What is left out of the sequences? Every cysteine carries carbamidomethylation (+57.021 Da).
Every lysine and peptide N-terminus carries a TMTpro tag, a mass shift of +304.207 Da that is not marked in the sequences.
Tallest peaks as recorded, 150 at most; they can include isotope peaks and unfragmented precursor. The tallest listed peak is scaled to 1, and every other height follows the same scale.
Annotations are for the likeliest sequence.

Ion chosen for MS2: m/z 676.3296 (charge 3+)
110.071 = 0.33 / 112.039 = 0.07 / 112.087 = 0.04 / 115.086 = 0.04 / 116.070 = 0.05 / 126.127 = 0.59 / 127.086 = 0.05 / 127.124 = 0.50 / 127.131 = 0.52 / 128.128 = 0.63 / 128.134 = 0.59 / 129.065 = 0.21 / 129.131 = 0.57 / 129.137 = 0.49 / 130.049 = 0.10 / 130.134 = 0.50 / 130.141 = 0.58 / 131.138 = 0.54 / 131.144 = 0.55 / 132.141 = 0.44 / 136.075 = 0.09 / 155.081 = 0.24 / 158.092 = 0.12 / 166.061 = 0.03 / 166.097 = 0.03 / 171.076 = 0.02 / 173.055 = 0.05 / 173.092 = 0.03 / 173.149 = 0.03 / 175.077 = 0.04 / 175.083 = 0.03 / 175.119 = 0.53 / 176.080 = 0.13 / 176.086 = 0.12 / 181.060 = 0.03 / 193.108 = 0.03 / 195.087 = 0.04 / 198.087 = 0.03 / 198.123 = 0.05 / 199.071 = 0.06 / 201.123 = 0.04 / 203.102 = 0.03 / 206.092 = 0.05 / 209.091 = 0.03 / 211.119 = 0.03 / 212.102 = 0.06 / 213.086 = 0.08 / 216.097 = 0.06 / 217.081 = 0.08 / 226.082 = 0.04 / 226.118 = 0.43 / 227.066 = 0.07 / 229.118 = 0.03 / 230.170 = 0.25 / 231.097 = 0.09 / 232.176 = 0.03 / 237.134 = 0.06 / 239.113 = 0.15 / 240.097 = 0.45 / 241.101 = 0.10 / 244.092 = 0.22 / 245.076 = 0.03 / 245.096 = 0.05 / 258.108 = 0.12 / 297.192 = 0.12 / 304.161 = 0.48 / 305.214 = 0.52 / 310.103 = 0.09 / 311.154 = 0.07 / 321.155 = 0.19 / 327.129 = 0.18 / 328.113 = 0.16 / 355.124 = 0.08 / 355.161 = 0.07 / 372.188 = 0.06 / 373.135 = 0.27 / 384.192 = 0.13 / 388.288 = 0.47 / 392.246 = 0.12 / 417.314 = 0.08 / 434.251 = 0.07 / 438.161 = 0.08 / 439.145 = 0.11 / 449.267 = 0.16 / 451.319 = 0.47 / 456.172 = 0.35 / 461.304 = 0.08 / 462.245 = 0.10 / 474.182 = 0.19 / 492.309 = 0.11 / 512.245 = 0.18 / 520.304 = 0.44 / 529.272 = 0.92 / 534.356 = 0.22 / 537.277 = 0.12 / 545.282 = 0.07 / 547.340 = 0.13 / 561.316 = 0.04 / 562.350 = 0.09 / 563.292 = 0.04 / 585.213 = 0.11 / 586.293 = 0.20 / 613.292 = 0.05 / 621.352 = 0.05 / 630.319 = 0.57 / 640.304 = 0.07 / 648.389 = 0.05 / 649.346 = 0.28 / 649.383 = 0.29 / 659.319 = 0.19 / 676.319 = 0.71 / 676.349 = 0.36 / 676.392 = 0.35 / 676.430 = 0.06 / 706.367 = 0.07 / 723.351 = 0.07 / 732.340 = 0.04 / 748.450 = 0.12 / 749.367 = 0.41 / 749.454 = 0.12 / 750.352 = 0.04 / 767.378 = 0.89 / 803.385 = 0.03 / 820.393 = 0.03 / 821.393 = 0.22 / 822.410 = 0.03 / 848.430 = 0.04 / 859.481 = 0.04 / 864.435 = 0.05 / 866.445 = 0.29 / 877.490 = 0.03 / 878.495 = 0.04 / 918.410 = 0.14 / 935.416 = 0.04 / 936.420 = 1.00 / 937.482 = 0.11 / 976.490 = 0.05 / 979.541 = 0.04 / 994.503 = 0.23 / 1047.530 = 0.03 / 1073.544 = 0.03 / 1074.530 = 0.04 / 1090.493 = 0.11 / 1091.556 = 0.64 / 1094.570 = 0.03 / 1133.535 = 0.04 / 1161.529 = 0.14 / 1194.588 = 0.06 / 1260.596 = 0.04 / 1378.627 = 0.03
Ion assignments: y_1 +R at 175.119 | y_2 +E at 304.161 | y_4 +PQ at 529.272 | y_5 +T at 630.319 | y_6 +H at 767.378 | y_6++ at 384.192 | y_7 +V at 866.445 | y_8 +A at 937.482 | y_9 +G at 994.503 | y_10 +P at 1091.556 | y_13 +GDD at 1378.627 | b_1 +S at 392.246 | b_2 +G at 449.267 | b_3 +A at 520.304 | b_4 +E at 649.346 | b_5 +G at 706.367 | b_6 +D at 821.393 | b_7 +D at 936.420 | b_9 +PG at 1090.493 | b_10 +A at 1161.529 | b_11 +V at 1260.596 | y_1-NH3 at 158.092 | y_4-NH3 at 512.245 | y_5-NH3 at 613.292 | y_6-H2O at 749.367 | y_6-NH3 at 750.352 | y_7-H2O at 848.430 | y_9-H2O at 976.490 | y_10-H2O at 1073.544 | y_10-NH3 at 1074.530 | y_10-H2O++ at 537.277 | b_6-H2O at 803.385 | b_7-H2O at 918.410 | a_3 at 492.309 | a_4 at 621.352 | a_10 at 1133.535 | internal PG-CO at 127.086 | internal GA at 129.065 | internal PG at 155.081 | internal GD at 173.055 | internal PQ-CO at 198.123 | internal HT-CO at 211.119 | internal DP at 213.086 | internal PQ at 226.118 | internal VH at 237.134 | internal HT at 239.113 | internal QE-H2O at 240.097 | internal QE at 258.108 | internal DDP at 328.113 | internal PQE at 355.161 | internal AEGD at 373.135 | internal PGAVH at 462.245 | internal PGAVHT at 563.292 | imm. H at 110.071 | imm. R-NH3 at 112.087 | whole tag at 305.214 | reporter ion at 126.127 | reporter ion at 127.124 | reporter ion at 127.131 | reporter ion at 128.128 | reporter ion at 128.134 | reporter ion at 129.131 | reporter ion at 129.137 | reporter ion at 130.134 | reporter ion at 130.141 | reporter ion at 131.138 | reporter ion at 131.144 | reporter ion at 132.141 | internal QE-H2O 13C at 241.101
Peptide candidates: {"SGAEGDDPGAVHTPQER": "99%"}
Modifications: only the fixed ones
Molecular formula: C77[13C]7H132N24[15N]2O32
Precursor mass error: -0.3 ppm
Backbone bonds with an ion: 15 of 16
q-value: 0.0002
Protein's organism: Mus musculus
Stretches of unproven order: P14-Q15

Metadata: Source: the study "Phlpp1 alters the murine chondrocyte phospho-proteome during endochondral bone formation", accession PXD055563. Biological source: Mus musculus. The sample: material: chondrocytes; extract: total protein (unenriched); fraction: 03. The protease used was trypsin. Data acquired on Orbitrap Fusion Lumos.